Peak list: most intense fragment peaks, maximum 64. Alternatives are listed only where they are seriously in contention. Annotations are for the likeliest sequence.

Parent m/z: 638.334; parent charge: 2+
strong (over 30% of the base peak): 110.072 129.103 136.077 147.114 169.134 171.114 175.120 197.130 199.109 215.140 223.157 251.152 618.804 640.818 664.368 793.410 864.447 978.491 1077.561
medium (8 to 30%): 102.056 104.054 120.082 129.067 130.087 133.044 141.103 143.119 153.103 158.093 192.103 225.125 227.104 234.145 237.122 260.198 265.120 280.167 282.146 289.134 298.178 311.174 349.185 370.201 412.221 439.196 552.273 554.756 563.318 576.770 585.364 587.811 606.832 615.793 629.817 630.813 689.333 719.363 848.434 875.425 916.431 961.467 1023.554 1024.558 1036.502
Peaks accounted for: y1 at 175.120, y3 at 349.185, y5 at 563.318, y6 at 664.368, y7 at 793.410, y8 at 864.447, y9 at 978.491, y10 at 1077.561, y11 2+ at 587.811, b2 at 199.109, b3 at 298.178, b4 at 412.221, y1-NH3 at 158.093, y9-NH3 at 961.467, b3-H2O at 280.167, a2 at 171.114, parent-NH3 2+ at 629.817, int PVN at 311.174, imm(E) at 102.056
Candidate peptides:
- TPVNAETTISSR 99%
PTMs: none; Elemental formula: C52H90N16O21; Monoisotopic mass: 1274.6466 Da; Bond coverage: 9 of 11; Protein: Superoxide dismutase 1 copper chaperone (CCS1, Q59WC0); Protein positions: 153-164; Stretches of unproven order: T8-I9

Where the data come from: The sample was taken from Candida albicans. Sample conditions: material: isolated mitochondria; extract: FASP trypsin digest. Digest: trypsin. Instrument and fragmentation method: LTQ Orbitrap Elite, HCD.